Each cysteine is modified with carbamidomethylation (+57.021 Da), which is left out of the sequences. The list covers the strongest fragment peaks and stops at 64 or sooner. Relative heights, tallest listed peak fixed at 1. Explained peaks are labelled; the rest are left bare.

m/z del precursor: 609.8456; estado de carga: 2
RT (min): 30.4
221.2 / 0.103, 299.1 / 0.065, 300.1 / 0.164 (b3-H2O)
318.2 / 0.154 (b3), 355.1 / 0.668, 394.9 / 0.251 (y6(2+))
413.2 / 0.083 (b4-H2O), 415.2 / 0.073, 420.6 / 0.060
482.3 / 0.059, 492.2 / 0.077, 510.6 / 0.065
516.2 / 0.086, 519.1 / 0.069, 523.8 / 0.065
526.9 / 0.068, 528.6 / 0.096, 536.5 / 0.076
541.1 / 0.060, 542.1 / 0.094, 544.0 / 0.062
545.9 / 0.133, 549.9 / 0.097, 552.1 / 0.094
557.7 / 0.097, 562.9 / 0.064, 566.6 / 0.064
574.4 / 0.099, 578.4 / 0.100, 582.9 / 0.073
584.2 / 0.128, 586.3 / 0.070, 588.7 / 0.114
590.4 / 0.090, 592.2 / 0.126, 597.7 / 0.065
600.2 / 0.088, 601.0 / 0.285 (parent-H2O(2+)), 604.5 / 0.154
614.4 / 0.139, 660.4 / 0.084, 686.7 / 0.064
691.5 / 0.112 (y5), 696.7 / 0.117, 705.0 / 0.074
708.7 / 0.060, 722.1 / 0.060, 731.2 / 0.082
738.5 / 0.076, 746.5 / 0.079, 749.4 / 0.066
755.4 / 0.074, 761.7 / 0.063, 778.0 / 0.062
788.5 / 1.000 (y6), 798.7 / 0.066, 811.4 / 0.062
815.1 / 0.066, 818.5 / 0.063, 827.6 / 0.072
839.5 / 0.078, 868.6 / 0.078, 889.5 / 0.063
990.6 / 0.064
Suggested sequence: ESTIPPKYRK
Estimated confidence: 90%
Alternatives: none
Modifications: none
Monoisotopic mass: 1217.6768 Da
Matched intensity: 28%
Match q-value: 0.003
Protein: Calpastatin (CAST, A0A6J0TK89)
Location: 310-319
Protein's organism: Pogona vitticeps
Observed mass: 1217.677 Da

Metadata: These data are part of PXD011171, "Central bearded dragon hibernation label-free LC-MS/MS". The sample was taken from Pogona vitticeps. Peptides were generated by digestion with trypsin. For these measurements the instrument was Orbitrap Fusion Lumos. MS2 resolution: low (0.5 m/z tolerance).